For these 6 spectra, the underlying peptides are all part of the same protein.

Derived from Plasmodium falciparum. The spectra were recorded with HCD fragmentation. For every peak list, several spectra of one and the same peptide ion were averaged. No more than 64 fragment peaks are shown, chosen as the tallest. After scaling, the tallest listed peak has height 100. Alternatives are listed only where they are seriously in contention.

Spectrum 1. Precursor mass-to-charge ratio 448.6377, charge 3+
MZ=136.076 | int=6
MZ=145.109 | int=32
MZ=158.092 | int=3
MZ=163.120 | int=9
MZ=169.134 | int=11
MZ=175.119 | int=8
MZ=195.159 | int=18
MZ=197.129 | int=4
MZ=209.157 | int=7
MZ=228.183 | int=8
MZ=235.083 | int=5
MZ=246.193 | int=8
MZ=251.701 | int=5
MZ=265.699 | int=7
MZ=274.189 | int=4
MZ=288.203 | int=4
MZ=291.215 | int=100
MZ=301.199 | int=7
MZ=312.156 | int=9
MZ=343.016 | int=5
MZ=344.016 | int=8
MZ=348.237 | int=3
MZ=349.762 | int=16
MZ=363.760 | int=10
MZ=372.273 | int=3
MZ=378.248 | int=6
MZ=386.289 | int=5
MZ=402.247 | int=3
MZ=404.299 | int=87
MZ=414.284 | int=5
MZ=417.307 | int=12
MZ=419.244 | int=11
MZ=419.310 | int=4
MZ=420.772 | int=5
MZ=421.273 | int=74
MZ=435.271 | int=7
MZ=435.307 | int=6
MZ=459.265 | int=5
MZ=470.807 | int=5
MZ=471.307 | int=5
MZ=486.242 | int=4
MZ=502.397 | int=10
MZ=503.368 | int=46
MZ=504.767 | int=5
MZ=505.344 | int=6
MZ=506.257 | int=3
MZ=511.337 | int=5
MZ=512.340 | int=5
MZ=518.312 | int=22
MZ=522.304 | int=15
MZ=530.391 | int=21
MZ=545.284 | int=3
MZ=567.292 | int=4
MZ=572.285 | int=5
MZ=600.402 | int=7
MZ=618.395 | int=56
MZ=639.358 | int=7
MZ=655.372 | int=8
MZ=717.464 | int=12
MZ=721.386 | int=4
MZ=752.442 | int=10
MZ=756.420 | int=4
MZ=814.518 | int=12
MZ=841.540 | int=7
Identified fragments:
y1 291.215
y2 404.299
y3 503.368
y4 618.395
y5 717.464
y6 814.518
b1 417.307
b1++ 209.157
b2 530.391
b2++ 265.699
b4++ 363.760
b5 841.540
b5++ 421.273
b6++ 470.807
y1-NH3 274.189
y2-H2O 386.289
a2 502.397
int PV-CO 169.134
int PV 197.129
int PVD 312.156
tag ion 145.109
b6++ isotope 471.307
Proposed sequence: [iTRAQ4plex]-K[iTRAQ4plex]IPVDVLK[iTRAQ4plex]
Conf.: 0.99

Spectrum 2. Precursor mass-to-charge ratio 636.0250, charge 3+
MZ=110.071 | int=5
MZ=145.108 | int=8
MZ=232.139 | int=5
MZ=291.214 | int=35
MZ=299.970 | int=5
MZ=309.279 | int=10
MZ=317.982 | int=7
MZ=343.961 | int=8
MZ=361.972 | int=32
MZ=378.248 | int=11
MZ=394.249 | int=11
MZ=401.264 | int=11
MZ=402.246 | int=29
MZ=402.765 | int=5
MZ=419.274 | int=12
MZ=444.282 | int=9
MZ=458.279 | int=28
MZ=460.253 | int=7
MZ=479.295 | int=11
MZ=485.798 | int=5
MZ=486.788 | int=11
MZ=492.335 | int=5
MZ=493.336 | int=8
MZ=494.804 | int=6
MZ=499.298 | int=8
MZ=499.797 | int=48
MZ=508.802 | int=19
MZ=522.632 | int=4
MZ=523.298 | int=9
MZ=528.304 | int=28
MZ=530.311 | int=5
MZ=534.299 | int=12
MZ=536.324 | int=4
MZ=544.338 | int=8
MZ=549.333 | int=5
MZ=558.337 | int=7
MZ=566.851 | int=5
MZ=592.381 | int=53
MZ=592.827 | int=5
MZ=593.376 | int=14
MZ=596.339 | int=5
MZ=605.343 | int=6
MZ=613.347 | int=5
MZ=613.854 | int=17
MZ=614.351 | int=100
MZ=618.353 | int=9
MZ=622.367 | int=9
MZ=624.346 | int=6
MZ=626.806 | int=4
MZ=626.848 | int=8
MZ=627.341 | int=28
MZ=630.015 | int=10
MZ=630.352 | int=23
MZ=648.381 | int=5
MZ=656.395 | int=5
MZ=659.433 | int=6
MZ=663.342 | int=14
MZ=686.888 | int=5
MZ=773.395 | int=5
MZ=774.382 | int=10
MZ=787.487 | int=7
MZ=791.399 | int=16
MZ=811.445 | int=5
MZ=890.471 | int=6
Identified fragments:
y1 291.214
y2 419.274
y3 534.299
y4 663.342
y5 791.399
y6 890.471
b3 659.433
b4 787.487
b4++ 394.249
b5++ 458.279
b6++ 508.802
b7++ 558.337
b8++ 622.367
b9++ 686.888
y2-H2O 401.264
y2-NH3 402.246
y5-H2O 773.395
y5-NH3 774.382
b6-H2O++ 499.797
b7-H2O++ 549.333
b8-NH3++ 613.854
prec-NH3+++ 630.352
int K[iTRAQ4plex]EQ 530.311
tag ion 145.108
Proposed sequence: [iTRAQ4plex]-LK[iTRAQ4plex]EQQTVQEDQK[iTRAQ4plex]
Conf.: 0.99

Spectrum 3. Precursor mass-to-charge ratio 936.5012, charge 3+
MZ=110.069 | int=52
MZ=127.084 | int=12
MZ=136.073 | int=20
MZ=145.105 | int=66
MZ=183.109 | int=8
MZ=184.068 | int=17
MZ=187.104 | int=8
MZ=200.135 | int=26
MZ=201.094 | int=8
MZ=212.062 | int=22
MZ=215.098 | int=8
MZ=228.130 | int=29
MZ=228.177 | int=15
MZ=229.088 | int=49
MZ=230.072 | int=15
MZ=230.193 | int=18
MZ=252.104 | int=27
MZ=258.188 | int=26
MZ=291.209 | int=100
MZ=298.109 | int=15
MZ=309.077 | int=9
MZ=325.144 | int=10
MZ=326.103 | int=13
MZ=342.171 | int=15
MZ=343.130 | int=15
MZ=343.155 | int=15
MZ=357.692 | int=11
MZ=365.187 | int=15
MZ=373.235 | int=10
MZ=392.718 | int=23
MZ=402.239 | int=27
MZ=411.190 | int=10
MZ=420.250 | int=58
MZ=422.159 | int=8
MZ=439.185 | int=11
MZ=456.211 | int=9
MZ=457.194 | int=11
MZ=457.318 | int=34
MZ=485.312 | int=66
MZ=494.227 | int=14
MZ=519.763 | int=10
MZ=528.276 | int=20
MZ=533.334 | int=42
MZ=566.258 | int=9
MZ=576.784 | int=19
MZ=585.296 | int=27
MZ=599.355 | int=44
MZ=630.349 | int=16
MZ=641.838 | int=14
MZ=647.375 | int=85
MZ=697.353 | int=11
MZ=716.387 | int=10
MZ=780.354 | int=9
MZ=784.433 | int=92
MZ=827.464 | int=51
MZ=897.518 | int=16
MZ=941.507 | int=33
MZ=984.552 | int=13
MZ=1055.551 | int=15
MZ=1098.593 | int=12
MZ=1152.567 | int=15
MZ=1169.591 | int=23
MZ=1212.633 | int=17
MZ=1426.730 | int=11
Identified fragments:
y1 291.209
y2 420.250
y3 533.334
y4 647.375
y5 784.433
y5++ 392.718
y6 897.518
y7 984.552
y8 1098.593
y9 1212.633
y11 1426.730
b1 258.188
b3 485.312
b4 599.355
b6 827.464
b7 941.507
b8 1055.551
b9 1169.591
y2-H2O 402.239
y4-NH3 630.349
b5-NH3 697.353
b9-NH3 1152.567
a1 230.193
a3 457.318
int VD-CO 187.104
int NI-CO 200.135
int NN-CO 201.094
int VD 215.098
int NI 228.130
int NN 229.088
int ND 230.072
int HN 252.104
int NIN 342.171
int NNN 343.130
int IND 343.155
int IHN 365.187
int LNNN 456.211
int NIND 457.194
int HNIE 494.227
immonium H 110.069
tag ion 145.105
Proposed sequence: [iTRAQ4plex]-ININDLNNNIVDVNNSIHNIEK[iTRAQ4plex]
Conf.: 0.99

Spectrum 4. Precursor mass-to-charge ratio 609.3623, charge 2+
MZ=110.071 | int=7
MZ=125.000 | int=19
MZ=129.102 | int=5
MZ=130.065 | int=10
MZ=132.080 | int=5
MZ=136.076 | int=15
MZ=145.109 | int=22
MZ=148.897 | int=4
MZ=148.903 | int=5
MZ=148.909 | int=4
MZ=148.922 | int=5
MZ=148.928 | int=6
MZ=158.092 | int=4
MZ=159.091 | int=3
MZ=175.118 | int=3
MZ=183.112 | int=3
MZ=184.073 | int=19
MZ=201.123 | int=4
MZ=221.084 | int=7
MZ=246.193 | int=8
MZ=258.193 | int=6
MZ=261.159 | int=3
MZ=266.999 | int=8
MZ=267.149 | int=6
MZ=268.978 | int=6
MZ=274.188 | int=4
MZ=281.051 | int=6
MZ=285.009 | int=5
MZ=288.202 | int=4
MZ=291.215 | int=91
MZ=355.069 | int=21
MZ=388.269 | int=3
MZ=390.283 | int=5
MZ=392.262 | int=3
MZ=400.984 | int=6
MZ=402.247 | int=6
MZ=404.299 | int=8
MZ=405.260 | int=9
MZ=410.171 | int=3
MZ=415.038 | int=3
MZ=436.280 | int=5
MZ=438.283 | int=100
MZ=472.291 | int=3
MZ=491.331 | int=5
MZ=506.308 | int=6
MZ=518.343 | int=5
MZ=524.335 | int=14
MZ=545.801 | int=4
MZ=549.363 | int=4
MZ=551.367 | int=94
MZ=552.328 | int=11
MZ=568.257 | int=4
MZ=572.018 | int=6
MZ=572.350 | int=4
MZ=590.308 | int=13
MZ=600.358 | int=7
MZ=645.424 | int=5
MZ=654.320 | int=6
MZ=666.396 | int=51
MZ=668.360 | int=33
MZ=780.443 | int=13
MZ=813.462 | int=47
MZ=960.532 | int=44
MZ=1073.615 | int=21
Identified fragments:
y1 291.215
y2 438.283
y3 551.367
y4 666.396
y5 813.462
y6 960.532
b1 258.193
b2 405.260
b3 552.328
b5 780.443
y1-NH3 274.188
a3 524.335
prec-H2O++ 600.358
int IF 261.159
int FFD 410.171
tag ion 145.109
Proposed sequence: [iTRAQ4plex]-LFFDIFK[iTRAQ4plex]
Conf.: 0.99

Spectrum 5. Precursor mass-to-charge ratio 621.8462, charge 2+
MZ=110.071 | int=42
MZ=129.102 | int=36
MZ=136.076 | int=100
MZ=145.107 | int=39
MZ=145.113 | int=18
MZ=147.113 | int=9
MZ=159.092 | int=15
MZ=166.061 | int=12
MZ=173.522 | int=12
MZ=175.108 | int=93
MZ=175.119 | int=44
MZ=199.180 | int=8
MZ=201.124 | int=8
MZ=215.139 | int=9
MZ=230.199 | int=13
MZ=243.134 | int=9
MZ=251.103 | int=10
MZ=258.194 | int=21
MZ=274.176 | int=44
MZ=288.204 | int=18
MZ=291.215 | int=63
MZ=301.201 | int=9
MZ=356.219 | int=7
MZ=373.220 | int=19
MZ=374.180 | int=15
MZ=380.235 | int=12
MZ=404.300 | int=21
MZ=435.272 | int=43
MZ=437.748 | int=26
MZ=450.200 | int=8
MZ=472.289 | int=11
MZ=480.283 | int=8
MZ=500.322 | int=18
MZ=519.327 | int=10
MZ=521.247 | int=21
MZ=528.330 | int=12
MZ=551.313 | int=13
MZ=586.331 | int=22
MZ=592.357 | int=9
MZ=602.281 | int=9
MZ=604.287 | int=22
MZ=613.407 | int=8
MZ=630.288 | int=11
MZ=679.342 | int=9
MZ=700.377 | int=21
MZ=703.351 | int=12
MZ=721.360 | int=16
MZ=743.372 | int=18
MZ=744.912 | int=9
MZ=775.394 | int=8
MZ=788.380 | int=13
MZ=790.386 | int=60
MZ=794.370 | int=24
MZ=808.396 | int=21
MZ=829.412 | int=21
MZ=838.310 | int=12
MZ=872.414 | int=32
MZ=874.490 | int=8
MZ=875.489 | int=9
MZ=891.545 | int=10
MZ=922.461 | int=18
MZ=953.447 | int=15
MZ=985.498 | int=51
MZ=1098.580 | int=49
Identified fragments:
y1 175.119
y4 630.288
y5 743.372
y6 872.414
y7 985.498
b1 258.194
b3 500.322
b4 613.407
y3-NH3 450.200
a1 230.199
int IEL 356.219
immonium Y 136.076
tag ion 145.107
Proposed sequence: [iTRAQ4plex]-IIELYYER
Conf.: 0.99

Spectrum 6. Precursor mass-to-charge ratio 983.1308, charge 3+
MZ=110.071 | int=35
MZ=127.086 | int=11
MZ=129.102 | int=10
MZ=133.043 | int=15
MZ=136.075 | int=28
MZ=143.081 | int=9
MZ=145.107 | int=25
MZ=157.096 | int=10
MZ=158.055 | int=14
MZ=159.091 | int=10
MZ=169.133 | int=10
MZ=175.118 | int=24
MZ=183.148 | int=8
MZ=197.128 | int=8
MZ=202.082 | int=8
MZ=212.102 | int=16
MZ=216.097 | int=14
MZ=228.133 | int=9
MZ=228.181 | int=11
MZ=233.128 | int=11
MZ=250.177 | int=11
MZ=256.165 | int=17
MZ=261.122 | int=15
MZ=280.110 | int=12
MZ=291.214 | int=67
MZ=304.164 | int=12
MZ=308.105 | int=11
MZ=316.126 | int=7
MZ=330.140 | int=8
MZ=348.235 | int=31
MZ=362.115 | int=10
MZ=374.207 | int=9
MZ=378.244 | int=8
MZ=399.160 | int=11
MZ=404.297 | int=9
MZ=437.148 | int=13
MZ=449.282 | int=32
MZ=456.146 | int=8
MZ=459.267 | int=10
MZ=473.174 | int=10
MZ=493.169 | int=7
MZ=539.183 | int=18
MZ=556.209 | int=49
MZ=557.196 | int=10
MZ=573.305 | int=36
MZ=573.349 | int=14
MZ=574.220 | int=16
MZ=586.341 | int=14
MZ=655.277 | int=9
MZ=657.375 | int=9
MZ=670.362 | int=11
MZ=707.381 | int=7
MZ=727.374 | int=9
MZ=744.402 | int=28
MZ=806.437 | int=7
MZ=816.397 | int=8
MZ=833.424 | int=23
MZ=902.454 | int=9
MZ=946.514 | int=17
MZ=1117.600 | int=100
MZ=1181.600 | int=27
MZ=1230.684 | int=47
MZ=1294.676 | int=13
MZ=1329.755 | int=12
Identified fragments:
y1 291.214
y2 348.235
y3 449.282
y4 586.341
y5 657.375
y7 902.454
b3 459.267
b4 573.305
b5 670.362
b6 833.424
b7 946.514
b6-NH3 816.397
int SNN 316.126
int PYL 374.207
int C[Carbamidomethyl]FE 437.148
immonium H 110.071
immonium C(cam) 133.043
immonium Y 136.075
tag ion 145.107
Proposed sequence: [iTRAQ4plex]-LSNNPYLC[Carbamidomethyl]FEC[Carbamidomethyl]FINEMNAHTGK[iTRAQ4plex]
Conf.: 0.99

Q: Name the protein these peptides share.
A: MATH and LRR domain-containing protein PFE0570w (PFE0570w, Q8I3Z1).